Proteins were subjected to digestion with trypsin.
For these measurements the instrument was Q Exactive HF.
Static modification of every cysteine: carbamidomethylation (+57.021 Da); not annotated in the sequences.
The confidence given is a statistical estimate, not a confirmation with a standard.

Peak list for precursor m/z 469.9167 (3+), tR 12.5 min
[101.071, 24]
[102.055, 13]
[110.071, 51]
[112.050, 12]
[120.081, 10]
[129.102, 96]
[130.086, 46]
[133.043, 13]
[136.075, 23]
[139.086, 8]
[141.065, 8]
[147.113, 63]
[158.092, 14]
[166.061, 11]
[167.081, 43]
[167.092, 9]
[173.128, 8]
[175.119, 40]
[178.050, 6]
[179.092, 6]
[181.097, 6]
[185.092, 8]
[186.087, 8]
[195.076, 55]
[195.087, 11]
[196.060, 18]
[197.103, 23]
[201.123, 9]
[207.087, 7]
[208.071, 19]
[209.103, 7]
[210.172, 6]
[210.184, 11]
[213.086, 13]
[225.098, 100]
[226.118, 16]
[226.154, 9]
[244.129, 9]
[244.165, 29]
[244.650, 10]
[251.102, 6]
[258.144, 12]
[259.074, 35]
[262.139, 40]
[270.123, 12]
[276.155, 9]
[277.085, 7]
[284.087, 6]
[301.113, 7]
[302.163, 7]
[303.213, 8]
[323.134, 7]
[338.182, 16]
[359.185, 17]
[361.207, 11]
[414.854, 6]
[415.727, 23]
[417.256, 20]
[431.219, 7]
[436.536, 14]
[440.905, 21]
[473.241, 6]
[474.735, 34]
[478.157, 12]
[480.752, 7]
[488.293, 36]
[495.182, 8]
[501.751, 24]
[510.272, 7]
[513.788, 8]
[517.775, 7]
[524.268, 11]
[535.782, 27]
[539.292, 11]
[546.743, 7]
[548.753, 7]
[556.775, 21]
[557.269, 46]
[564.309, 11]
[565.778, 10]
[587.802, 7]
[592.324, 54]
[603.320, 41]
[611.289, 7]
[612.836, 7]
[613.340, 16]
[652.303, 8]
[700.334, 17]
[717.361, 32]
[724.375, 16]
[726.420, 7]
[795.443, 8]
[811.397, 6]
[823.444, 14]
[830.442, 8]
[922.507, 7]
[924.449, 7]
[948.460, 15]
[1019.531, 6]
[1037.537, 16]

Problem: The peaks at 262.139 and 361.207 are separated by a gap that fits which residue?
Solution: Observed difference: 99.068. Matching residue: valine (V). Residue mass: 99.068.

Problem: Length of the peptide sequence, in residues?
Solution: The peptide has 13 residues.

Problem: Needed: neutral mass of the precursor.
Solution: The neutral mass is 1406.728 Da, from (m/z − 1.00728) × 3.

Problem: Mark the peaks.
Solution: 101.071 (Imm-Q); 110.071 (Imm-H); 129.102 (y1-H2O); 130.086 (y1-NH3); 147.113 (y1); 197.103 (a2); 207.087 (b2-H2O); 225.098 (b2); 244.129 (y2-H2O); 262.139 (y2); 276.155 (b5(2+)); 301.113 (DGQ internal); 338.182 (b3); 361.207 (y3); 440.905 (y12(3+)); 474.735 (b9(2+)); 524.268 (b10(2+)); 535.782 (y10(2+)); 592.324 (y11(2+)); 948.460 (b9)

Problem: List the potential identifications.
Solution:
1. SHLGRPDGQVVDK, 0.99